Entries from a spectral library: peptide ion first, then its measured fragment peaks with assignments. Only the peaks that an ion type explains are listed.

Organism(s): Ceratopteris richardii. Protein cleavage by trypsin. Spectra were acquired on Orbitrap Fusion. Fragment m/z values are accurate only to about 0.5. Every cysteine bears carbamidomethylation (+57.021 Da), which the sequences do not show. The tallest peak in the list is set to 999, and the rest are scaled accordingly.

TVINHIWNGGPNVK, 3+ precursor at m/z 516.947
BEGIN PEAKS
- 173.05 54 "a(2)"
- 201.09 67 "b(2)"
- 432.88 21 "b(7)^2"
- 571.26 34 "y(6)"
- 572.33 17 "y(6) M+1"
- 618.47 66 "y(11)^2"
- 666.33 84 "y(12)-NH3^2 or y(12)-H2O^2"
- 668.34 32 "y(7)-NH3"
- 669.36 11 "y(7)-NH3 M+1"
- 675.08 999 "y(12)^2"
- 685.39 21 "y(7)"
- 686.45 13 "y(7) M+1"
END PEAKS
Match confidence: 99%

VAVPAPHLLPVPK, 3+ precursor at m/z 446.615
BEGIN PEAKS
- 143.09 26 "a(2)"
- 171.04 87 "b(2)"
- 270.10 73 "b(3)"
- 343.19 22 "y(3)"
- 389.97 130 "y(11)^3"
- 402.20 25 "y(7)^2"
- 440.17 41 "y(4)"
- 441.12 13 "y(4) M+1"
- 534.98 999 "y(10)^2"
- 584.54 527 "y(11)^2"
- 620.06 152 "y(12)^2"
END PEAKS
Match confidence: 98%

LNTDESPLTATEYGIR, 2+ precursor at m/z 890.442
BEGIN PEAKS
- 508.23 315 "y(4)"
- 637.09 346 "y(5)"
- 642.24 406 "b(6)-H2O"
- 660.49 398 "b(6)"
- 738.42 479 "y(6)"
- 776.79 175 "y(14)^2"
- 809.39 643 "y(7)"
- 833.92 193 "y(15)^2"
- 881.10 890 "parent-H2O^2"
- 910.56 331 "y(8)"
- 1042.52 179 "b(10)"
- 1115.61 234 "a(11)"
- 1120.56 999 "y(10)"
- 1207.73 485 "y(11)"
- 1208.70 439 "y(11) M+1"
- 1255.62 239 "b(12)-NH3"
END PEAKS
Match confidence: 99%

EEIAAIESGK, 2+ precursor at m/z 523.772
BEGIN PEAKS
- 241.15 24 "b(2)-H2O"
- 259.10 57 "b(2)"
- 291.14 106 "y(3)"
- 354.19 198 "b(3)-H2O"
- 372.17 44 "b(3)"
- 394.79 148 "y(8)^2"
- 420.23 999 "y(4)"
- 421.17 133 "y(4) M+1"
- 425.18 408 "b(4)-H2O"
- 426.20 81 "b(4)-H2O M+1"
- 496.24 866 "b(5)-H2O"
- 497.22 208 "b(5)-H2O M+1"
- 514.78 314 "parent-H2O^2"
- 533.30 828 "y(5)"
- 534.31 177 "y(5) M+1"
- 604.34 554 "y(6)"
- 605.37 137 "y(6) M+1"
- 609.28 802 "b(6)-H2O"
- 610.26 140 "b(6)-H2O M+1"
- 627.24 43 "b(6)"
- 628.30 16 "b(6) M+1"
- 675.32 412 "y(7)"
- 676.34 111 "y(7) M+1"
- 738.33 70 "b(7)-H2O"
- 739.43 24 "b(7)-H2O M+1"
- 788.47 129 "y(8)"
- 789.41 67 "y(8) M+1"
END PEAKS
Match confidence: 99%

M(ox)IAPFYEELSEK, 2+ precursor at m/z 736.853
BEGIN PEAKS
- 261.14 111 "b(2)"
- 332.21 250 "b(3)"
- 571.36 57 "y(9)^2"
- 576.47 49 "b(5)"
- 606.76 131 "y(10)^2"
- 728.05 166 "parent-H2O^2"
- 879.48 32 "y(7)-H2O"
- 1044.52 40 "y(8)"
- 1141.53 999 "y(9)"
- 1142.50 320 "y(9) M+1"
- 1197.63 30 "b(10)"
- 1212.56 258 "y(10)"
- 1213.53 140 "y(10) M+1"
- 1326.78 31 "b(11)"
END PEAKS
Match confidence: 98%